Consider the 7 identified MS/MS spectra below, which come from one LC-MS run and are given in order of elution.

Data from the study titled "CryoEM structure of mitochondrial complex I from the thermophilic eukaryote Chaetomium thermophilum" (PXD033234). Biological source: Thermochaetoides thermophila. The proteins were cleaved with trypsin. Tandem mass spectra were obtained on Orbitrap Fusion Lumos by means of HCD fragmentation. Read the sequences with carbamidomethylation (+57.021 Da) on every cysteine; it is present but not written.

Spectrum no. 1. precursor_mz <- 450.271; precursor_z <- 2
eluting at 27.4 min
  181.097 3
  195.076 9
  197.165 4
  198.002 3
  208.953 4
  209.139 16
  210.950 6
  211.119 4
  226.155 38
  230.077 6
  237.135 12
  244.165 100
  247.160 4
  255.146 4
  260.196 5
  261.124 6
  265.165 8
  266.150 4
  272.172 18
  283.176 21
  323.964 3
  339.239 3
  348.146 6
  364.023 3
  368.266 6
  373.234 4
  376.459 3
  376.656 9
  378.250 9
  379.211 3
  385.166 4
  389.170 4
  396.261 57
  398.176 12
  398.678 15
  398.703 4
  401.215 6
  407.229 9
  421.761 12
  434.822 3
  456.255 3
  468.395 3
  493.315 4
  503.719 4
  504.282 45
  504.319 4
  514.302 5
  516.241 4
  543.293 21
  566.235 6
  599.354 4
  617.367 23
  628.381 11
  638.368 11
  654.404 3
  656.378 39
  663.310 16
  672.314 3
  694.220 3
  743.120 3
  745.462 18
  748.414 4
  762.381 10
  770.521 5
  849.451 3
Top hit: GPKIPYPK
Conf.: very high
Calculated monoisotopic mass: 898.5276 Da; Source protein: Uncharacterized protein (CTHT_0032450, G0S569)
Interpreted peaks:
y2-H2O	226.155
y2	244.165
b5++	247.160
int PY	261.124
b3-H2O	265.165
b3-NH3	266.150
b3	283.176
int PKI	339.239
a4	368.266
y6++	373.234
b4-H2O	378.250
b4	396.261
y3	407.229
y7++	421.761
b5	493.315
y4	504.282
int PKIPY	599.354
y5	617.367
a6	628.381
b6-H2O	638.368
b6	656.378
y6	745.462

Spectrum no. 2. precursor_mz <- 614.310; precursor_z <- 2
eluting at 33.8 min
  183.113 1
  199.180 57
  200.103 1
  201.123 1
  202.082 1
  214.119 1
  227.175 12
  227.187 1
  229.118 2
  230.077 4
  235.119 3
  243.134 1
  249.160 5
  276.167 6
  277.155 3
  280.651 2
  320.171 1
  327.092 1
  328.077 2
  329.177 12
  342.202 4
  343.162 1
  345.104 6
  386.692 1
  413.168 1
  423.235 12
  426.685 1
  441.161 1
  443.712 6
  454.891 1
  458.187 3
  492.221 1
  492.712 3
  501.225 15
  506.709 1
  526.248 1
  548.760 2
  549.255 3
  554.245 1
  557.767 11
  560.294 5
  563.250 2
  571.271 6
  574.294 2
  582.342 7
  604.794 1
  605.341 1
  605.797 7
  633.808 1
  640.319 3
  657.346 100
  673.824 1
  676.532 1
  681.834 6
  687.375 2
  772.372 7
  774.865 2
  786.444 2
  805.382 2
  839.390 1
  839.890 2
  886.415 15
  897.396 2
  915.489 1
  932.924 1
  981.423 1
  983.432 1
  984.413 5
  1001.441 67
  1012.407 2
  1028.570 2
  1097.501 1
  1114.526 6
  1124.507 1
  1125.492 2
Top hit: LIDNDPHFTR
Conf.: very high
Calculated monoisotopic mass: 1226.6044 Da; Source protein: NADH-ubiquinone oxidoreductase-like protein (CTHT_0011100, G0S0S8)
Interpreted peaks:
a2	199.180
int ID-CO	201.123
int DN-CO	202.082
b2	227.175
int ID	229.118
int DN	230.077
int PH	235.119
y2	276.167
y5-H2O++	320.171
y5++	329.177
b3	342.202
int IDN	343.162
int DND	345.104
y6++	386.692
y3	423.235
y7++	443.712
int IDND	458.187
y8-H2O++	492.221
y8-NH3++	492.712
y8++	501.225
y9-H2O++	548.760
y9-NH3++	549.255
b5-NH3	554.245
y9++	557.767
y4	560.294
b5	571.271
prec-NH3++	605.797
y5-NH3	640.319
y5	657.346
y6	772.372
b7	805.382
y7	886.415
y8-H2O	983.432
y8-NH3	984.413
y8	1001.441
y9-NH3	1097.501
y9	1114.526

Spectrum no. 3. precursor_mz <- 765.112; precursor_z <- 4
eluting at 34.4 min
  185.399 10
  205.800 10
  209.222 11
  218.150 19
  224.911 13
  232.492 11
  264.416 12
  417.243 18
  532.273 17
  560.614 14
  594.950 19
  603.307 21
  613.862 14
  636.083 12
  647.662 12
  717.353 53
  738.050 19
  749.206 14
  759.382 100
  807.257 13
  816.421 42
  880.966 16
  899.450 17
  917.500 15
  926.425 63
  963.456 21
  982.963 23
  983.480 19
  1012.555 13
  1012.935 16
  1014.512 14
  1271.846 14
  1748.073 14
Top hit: LGKADDAENQQGHVTSAELEM[Oxidation]VNADLER at M+1
Conf.: high
Calculated monoisotopic mass: 3055.4153 Da; Source protein: Protein CASP (CTHT_0067910, G0SGX5)
Interpreted peaks:
y3	417.243
y4	532.273
y5	603.307
y6	717.353
y7	816.421
b18++	926.425
y8	963.456
b19++	982.963

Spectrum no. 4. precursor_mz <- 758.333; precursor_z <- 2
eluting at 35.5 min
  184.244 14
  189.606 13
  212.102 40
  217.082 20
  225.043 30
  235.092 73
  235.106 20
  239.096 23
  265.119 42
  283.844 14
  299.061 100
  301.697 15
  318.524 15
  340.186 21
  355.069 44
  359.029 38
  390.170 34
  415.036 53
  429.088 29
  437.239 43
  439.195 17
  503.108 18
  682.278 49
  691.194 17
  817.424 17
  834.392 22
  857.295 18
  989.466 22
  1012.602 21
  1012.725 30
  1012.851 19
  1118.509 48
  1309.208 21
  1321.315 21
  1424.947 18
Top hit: NPSPGDNPPLEYTD
Conf.: high
Calculated monoisotopic mass: 1514.6525 Da; Source protein: NADH-ubiquinone oxidoreductase-like protein (CTHT_0063510, G0SEF0)
Interpreted peaks:
b2	212.102
y2-H2O	217.082
y2	235.092
int PLE	340.186
int PPLE	437.239
b7	682.278
y7	834.392
b10	989.466
b11	1118.509

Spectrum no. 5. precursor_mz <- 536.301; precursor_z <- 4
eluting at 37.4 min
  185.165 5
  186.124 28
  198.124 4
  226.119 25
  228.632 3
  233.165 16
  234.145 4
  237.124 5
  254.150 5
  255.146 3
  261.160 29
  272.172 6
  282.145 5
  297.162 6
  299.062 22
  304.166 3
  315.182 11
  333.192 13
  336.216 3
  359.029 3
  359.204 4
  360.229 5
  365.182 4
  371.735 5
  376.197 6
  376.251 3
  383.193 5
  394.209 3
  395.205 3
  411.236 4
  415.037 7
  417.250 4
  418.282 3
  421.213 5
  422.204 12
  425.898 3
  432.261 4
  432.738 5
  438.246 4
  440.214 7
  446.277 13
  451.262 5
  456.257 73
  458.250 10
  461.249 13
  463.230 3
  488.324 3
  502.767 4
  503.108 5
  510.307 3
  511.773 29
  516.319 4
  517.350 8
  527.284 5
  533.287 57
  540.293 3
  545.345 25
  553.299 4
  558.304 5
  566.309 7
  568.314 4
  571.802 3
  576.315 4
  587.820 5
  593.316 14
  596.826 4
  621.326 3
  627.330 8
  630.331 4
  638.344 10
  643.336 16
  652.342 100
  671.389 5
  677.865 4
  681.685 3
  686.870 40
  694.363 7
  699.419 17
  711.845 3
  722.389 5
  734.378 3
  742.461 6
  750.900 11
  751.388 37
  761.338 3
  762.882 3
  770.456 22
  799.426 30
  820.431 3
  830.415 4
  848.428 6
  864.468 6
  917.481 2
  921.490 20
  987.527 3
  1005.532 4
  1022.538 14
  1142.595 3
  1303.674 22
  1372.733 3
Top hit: GKFLVPGAPT[Dehydrated]GLTGLGTHPSPR
Conf.: high
Calculated monoisotopic mass: 2141.1746 Da; Source protein: NADH-ubiquinone oxidoreductase-like protein (CTHT_0029890, G0S8H4)
Interpreted peaks:
b2	186.124
int PGA	226.119
y4++	228.632
int FL-CO	233.165
int VPG	254.150
y2-NH3	255.146
int FL	261.160
y2	272.172
int PSP	282.145
y5++	297.162
b3-H2O	315.182
b3	333.192
y3	359.204
int FLV	360.229
y7++	376.197
a4	418.282
y13+++	425.898
y8++	432.738
y4-H2O	438.246
b4	446.277
y4	456.257
y14+++	458.250
y9++	461.249
int PGAPT[Dehydrated]G	463.230
int KFLV	488.324
y10-H2O++	502.767
y10++	511.773
a5	517.350
y17+++	533.287
b5	545.345
y18+++	566.309
y11++	568.314
y12-H2O++	587.820
y5	593.316
y12++	596.826
y13++	638.344
y14-H2O++	677.865
y14++	686.870
y6	694.363
b7	699.419
y15++	722.389
a8	742.461
y16++	750.900
y7	751.388
b8	770.456
y17++	799.426
y8	864.468
y9	921.490
y10	1022.538
y14	1372.733

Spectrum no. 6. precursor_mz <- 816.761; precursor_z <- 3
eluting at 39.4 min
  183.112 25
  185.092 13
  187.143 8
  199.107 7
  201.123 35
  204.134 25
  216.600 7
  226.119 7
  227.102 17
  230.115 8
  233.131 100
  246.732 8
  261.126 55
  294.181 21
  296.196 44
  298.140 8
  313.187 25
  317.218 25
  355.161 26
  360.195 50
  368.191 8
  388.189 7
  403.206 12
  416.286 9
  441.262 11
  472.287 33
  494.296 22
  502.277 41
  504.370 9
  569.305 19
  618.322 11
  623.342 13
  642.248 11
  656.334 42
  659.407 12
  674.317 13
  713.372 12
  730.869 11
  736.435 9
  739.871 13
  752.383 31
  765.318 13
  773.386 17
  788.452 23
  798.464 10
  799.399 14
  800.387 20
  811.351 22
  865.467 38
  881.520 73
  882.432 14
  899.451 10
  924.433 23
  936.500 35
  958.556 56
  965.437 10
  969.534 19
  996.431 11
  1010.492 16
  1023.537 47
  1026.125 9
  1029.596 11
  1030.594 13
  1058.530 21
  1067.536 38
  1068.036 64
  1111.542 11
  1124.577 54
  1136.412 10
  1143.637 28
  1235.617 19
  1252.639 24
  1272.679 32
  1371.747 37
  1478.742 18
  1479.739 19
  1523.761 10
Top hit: VTLPSKQGASPEQTSALEESLFK at M+1
Conf.: very high
Calculated monoisotopic mass: 2446.2591 Da; Source protein: GOLD domain-containing protein (CTHT_0061170, G0SF86)
Interpreted peaks:
b2-H2O	183.112
b2	201.123
y3++	204.134
y2	294.181
b3-H2O	296.196
int PSK	313.187
int PEQ	355.161
y4	494.296
int PSKQGA	569.305
y5	623.342
y13-H2O++	730.869
b7-H2O	736.435
y13++	739.871
y6	752.383
y7	865.467
y8	936.500
b10	969.534
y19-NH3++	1010.492
y9	1023.537
y20-H2O++	1058.530
y20++	1067.536
y20++ M+1	1068.036
y10	1124.577
y11-NH3	1235.617
y11	1252.639
y13	1478.742
y13 M+1	1479.739

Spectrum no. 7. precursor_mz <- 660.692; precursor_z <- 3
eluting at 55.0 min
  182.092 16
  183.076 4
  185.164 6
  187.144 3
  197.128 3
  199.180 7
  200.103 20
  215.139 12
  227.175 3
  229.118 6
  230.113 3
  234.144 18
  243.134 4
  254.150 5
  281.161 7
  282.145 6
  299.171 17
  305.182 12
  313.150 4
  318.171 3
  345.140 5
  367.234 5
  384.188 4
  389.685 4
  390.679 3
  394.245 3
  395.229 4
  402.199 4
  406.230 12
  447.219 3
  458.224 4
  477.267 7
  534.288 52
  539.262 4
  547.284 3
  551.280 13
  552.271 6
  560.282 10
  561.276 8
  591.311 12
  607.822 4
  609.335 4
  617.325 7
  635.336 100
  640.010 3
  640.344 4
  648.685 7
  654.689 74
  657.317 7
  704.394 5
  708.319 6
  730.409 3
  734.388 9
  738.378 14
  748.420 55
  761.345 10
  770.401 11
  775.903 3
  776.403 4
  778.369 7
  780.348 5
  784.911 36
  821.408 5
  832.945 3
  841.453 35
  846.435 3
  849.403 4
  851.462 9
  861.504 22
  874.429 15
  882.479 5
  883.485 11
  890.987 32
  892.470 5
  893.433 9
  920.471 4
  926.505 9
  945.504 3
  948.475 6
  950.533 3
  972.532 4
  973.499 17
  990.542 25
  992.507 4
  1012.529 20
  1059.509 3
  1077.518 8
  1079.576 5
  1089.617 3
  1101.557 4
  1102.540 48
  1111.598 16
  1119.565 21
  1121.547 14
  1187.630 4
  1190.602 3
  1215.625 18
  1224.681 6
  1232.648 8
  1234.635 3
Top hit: QAVITNELVEIITGATASK with a sodium ion in place of a proton (+21.982 Da); the site is not settled
Conf.: high
Source protein: ATP synthase subunit gamma (CTHT_0057740, G0SCM3)
Interpreted peaks:
b2-H2O	182.092
b2-NH3	183.076
int IT-CO	187.144
int IT-H2O	197.128
int II-CO	199.180
b2	200.103
int IT	215.139
int II	227.175
int VE	229.118
int TGA	230.113
y2	234.144
int EI	243.134
b3-H2O	281.161
b3-NH3	282.145
b3	299.171
y3	305.182
y7++	318.171
b4-H2O	394.245
b4-NH3	395.229
y4	406.230
y5	477.267
y6	534.288
b6-H2O	609.335
y7-H2O	617.325
y7	635.336
prec-H2O+++	654.689
y8-H2O	730.409
y14++	734.388
y8	748.420
b7-NH3	761.345
y15-H2O++	775.903
y15-NH3++	776.403
b7	778.369
y15++	784.911
y16-NH3++	832.945
y16++	841.453
y9	861.504
b8-NH3	874.429
y17-NH3++	882.479
y17++	890.987
y18++	926.505
b9-NH3	973.499
y11	1089.617
b10-H2O	1101.557
b10-NH3	1102.540
b10	1119.565
b11-NH3	1215.625
b11	1232.648